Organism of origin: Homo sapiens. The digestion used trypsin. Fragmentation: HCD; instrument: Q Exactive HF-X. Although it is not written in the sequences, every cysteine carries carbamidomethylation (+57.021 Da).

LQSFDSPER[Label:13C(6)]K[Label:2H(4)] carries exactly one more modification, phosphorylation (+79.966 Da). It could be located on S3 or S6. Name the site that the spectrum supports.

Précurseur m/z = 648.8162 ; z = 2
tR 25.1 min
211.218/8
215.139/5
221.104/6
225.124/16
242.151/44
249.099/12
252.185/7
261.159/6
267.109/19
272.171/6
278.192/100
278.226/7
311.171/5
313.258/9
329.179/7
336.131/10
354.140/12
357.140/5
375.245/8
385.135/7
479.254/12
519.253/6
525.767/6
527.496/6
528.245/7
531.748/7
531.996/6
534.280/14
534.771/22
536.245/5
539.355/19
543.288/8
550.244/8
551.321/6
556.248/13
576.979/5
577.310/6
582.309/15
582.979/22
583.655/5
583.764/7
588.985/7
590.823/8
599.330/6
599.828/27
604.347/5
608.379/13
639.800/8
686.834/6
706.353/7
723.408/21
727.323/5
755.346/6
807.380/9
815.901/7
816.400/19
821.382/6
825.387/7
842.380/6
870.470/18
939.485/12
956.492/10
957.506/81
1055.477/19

Ion(s) b3 at 329.179, y5 at 706.353 and y6 at 821.382: match for S6, no match for S3. It is on S6, making the peptide LQSFDS[Phospho]PER[Label:13C(6)]K[Label:2H(4)].

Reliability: 0.99
Labelled peaks: 225.124 b2-NH3, 242.151 b2, 311.171 b3-H2O, 313.258 y2, 329.179 b3, 479.254 y8-H3PO4^2, 528.245 y8^2, 539.355 y4, 543.288 y9-H3PO4^2, 583.764 y9-NH3^2, 599.828 prec-H3PO4^2, 608.379 y5-H3PO4, 639.800 prec-H2O^2, 706.353 y5, 723.408 y6-H3PO4, 821.382 y6, 870.470 y7-H3PO4, 957.506 y8-H3PO4, 1055.477 y8